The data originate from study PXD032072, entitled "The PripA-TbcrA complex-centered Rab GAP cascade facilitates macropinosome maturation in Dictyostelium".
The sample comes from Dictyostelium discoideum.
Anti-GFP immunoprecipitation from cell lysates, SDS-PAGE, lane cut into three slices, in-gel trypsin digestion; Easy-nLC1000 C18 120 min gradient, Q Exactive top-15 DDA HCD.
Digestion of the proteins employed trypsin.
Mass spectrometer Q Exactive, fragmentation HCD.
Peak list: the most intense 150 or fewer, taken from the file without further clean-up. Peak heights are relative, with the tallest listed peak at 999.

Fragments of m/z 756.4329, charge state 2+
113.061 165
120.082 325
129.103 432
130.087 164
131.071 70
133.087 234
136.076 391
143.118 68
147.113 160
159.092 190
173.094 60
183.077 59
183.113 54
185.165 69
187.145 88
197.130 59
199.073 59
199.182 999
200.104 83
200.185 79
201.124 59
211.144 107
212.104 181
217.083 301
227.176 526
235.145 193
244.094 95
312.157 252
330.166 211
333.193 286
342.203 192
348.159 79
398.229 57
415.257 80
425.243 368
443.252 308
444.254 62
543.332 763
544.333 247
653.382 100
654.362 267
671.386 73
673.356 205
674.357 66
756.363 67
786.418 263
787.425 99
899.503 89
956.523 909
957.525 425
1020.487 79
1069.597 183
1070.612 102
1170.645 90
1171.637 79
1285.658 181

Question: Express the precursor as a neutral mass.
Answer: Neutral mass = 2 × (m/z − 1.00728) = 1510.851 Da.

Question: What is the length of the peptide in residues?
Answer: 13 residues.

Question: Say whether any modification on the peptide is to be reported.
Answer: No, none to report.

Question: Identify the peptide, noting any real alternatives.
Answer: {"LLDTIGIDQPLWK": 0.99}

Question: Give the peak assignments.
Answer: 129.103 = y1-H2O, 130.087 = y1-NH3, 147.113 = y1, 159.092 = imm. W, 199.073 = int(DT-H2O), 199.182 = a2, 200.185 = a2 iso1, 211.144 = int(PL), 217.083 = int(DT), 227.176 = b2, 244.094 = int(DQ), 312.157 = int(LDT-H2O), 330.166 = int(LDT), 333.193 = y2, 342.203 = b3, 415.257 = a4, 425.243 = b4-H2O, 443.252 = b4, 444.254 = b4 iso1, 543.332 = y4, 544.333 = y4 iso1, 654.362 = y5-NH3, 671.386 = y5, 786.418 = y6, 787.425 = y6 iso1, 899.503 = y7, 956.523 = y8, 957.525 = y8 iso1, 1170.645 = y10

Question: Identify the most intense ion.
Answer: The ion at m/z 199.182 is a2, corresponding to the first 2 residues (LL), charge 1+, minus CO.

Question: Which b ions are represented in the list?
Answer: b2, b3 and b4.

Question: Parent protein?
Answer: Multifunctional protein pyr1-3 (pyr1-3, P20054), residues 1071 to 1083.